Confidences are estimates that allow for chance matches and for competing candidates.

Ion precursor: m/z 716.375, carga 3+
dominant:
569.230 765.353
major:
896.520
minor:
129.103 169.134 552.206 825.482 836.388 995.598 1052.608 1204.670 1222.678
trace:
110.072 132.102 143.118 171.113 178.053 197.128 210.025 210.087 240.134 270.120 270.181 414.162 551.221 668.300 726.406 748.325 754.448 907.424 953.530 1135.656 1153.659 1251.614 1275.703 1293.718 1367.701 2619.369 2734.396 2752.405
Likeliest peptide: GLVEKVQAAVGTSAAPVPSDNH
Probability: 99%
Also possible: none found
PTMs: none
Formula: C92H151N27O32
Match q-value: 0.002
From protein: Apolipoprotein E (APOE, P02649)
Protein's organism: Homo sapiens
Order taken from the database: G1-L2, E4-Q7, V10-G11, P18-D20, N21-H22
Identified fragments: 110.072: immonium H, 143.118: a2, 169.134: int. PV-CO, 171.113: b2, 197.128: int. PV, 240.134: int. AAP, 270.120: y2, 270.181: b3, 414.162: int. PSDN, 551.221: y5-H2O, 552.206: y5-NH3, 569.230: y5, 668.300: y6, 748.325: y7-NH3, 754.448: b7, 765.353: y7, 825.482: b8, 836.388: y8, 896.520: b9, 907.424: y9, 1052.608: b11, 1135.656: b12-H2O, 1153.659: b12, 1222.678: b13-H2O, 1293.718: b14-H2O

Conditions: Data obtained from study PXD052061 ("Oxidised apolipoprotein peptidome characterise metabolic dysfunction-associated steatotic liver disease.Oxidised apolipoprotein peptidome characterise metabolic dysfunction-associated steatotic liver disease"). Organism of origin: Homo sapiens. No digest: the peptides were measured without adding a protease. Run on Q Exactive.